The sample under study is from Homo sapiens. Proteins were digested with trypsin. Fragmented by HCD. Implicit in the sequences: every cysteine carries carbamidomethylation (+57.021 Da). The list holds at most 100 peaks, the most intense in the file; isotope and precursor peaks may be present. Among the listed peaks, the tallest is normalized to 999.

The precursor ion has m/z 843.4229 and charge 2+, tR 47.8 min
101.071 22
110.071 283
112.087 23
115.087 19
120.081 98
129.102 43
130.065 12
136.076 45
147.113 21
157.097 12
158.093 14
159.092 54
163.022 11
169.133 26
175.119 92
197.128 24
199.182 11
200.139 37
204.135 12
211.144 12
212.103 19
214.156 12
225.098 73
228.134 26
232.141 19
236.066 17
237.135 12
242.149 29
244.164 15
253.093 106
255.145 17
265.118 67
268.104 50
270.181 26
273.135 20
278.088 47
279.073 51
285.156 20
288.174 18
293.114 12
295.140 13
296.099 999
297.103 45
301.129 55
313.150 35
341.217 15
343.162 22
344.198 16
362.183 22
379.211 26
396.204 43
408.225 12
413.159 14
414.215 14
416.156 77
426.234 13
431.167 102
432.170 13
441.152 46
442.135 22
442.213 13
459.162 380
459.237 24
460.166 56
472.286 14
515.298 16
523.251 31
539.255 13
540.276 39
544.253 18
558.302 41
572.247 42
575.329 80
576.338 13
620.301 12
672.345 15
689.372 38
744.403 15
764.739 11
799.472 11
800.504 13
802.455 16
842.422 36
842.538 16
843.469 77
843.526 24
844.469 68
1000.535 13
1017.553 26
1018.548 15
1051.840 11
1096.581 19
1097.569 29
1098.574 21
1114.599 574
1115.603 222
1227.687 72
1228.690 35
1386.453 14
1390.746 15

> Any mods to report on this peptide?
Yes, the peptide has carbamylation on the N-terminus.

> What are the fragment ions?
[(110.071, "H immonium"), (112.087, "R-NH3 immonium"), (120.081, "F immonium"), (136.076, "Y immonium"), (158.093, "y1-NH3"), (169.133, "int. PV-CO"), (175.119, "y1"), (197.128, "int. PV"), (200.139, "int. LN-CO"), (211.144, "int. IP"), (212.103, "int. PN"), (228.134, "int. LN"), (232.141, "y2"), (268.104, "a2"), (273.135, "int. HY-CO"), (278.088, "b2-H2O"), (295.140, "int. PNT-H2O"), (296.099, "b2"), (297.103, "b2 M+1"), (301.129, "int. HY"), (313.150, "int. PNT"), (344.198, "int. PVF"), (362.183, "y3-NH3"), (379.211, "y3"), (414.215, "int. HYI"), (426.234, "int. IPNT"), (431.167, "a3"), (432.170, "a3 M+1"), (441.152, "b3-H2O"), (459.162, "b3"), (460.166, "b3 M+1"), (540.276, "int. PNTLN"), (544.253, "a4"), (558.302, "y5-NH3"), (572.247, "b4"), (575.329, "y5"), (576.338, "y5 M+1"), (672.345, "y6-NH3"), (689.372, "y6"), (802.455, "y7"), (1017.553, "y9"), (1018.548, "y9 M+1"), (1096.581, "y10-H2O"), (1097.569, "y10-NH3"), (1098.574, "y10-NH3 M+1"), (1114.599, "y10"), (1115.603, "y10 M+1"), (1227.687, "y11"), (1228.690, "y11 M+1"), (1390.746, "y12")]

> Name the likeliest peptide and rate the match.
[+43.0058]-DHYIPNTLNPVFGR
ID confidence: very strong